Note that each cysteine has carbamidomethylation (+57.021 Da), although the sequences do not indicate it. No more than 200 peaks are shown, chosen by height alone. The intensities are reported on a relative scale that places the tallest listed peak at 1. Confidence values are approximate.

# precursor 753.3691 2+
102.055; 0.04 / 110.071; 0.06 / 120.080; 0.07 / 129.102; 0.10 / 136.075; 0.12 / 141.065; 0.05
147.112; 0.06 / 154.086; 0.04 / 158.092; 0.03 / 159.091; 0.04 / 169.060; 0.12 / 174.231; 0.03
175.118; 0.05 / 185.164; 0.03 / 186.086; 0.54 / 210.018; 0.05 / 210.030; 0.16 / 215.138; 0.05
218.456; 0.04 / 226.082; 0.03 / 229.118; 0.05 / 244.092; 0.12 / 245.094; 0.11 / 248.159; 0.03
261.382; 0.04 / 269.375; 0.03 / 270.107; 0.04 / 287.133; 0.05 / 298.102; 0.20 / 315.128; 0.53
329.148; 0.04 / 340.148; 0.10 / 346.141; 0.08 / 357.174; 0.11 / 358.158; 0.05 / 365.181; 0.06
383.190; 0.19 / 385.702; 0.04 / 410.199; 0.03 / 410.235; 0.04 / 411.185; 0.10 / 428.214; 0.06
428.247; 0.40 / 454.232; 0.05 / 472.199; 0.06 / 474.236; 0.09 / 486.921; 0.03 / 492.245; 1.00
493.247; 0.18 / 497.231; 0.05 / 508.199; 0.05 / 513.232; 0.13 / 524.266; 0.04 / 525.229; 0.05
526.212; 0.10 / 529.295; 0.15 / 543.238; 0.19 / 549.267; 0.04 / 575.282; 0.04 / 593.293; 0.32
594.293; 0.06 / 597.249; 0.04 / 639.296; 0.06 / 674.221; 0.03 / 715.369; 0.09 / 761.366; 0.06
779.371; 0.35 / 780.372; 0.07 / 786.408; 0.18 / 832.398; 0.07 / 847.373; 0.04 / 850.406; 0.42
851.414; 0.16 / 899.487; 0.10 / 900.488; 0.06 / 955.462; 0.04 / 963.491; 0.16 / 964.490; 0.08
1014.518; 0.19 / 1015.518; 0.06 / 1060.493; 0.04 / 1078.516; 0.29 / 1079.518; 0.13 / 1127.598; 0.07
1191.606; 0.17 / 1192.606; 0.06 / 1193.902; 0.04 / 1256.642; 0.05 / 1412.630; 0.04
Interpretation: ANELDIAWTPM[+15.9949]TK (confident)
PTMs: oxidation on M11; Formula: C66H104N16O22S; Calculated monoisotopic mass: 1504.7232 Da; Precursor mass error: +0.3 ppm; Intensity explained: 81%; Bonds covered: 10 of 12; Measured neutral mass: 1504.724 Da
Ions assigned: y1 +K at 147.112 | y2 +T at 248.159 | y4 +PM[+15.9949] at 492.245 | y5 +T at 593.293 | y6 +W at 779.371 | y7 +A at 850.406 | y8 +I at 963.491 | y9 +D at 1078.516 | y10 +L at 1191.606 | b2 +AN at 186.086 | b3 +E at 315.128 | b4 +L at 428.214 | b5 +D at 543.238 | y1-H2O at 129.102 | y4-CH4SO at 428.247 | y4-H2O at 474.236 | y5-CH4SO at 529.295 | y5-H2O at 575.282 | y6-CH4SO at 715.369 | y6-H2O at 761.366 | y7-CH4SO at 786.408 | y7-H2O at 832.398 | y8-CH4SO at 899.487 | y9-CH4SO at 1014.518 | y10-CH4SO at 1127.598 | y11-CH4SO at 1256.642 | b2-NH3 at 169.060 | b3-NH3 at 298.102 | b4-H2O at 410.199 | b4-NH3 at 411.185 | b5-H2O at 525.229 | b5-NH3 at 526.212 | b6-NH3 at 639.296 | a2 at 158.092 | a3 at 287.133 | internal NE-H2O at 226.082 | internal LD at 229.118 | internal NE at 244.092 | internal PM[+15.9949] at 245.094 | internal ELD-H2O at 340.148 | internal TPM[+15.9949] at 346.141 | internal NEL at 357.174 | internal ELD at 358.158 | internal NELD at 472.199 | immonium E at 102.055 | immonium W at 159.091 | y4 M+1 at 493.247 | y5 M+1 at 594.293 | y6 M+1 at 780.372 | y7 M+1 at 851.414 | y8-CH4SO M+1 at 900.488 | y8 M+1 at 964.490 | y9-CH4SO M+1 at 1015.518 | y9 M+1 at 1079.518 | y10 M+1 at 1192.606

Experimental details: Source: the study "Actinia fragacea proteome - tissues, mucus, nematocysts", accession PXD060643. Taxonomy: Actinia fragacea. Digestion was done with trypsin. The peptides were measured on Q Exactive HF.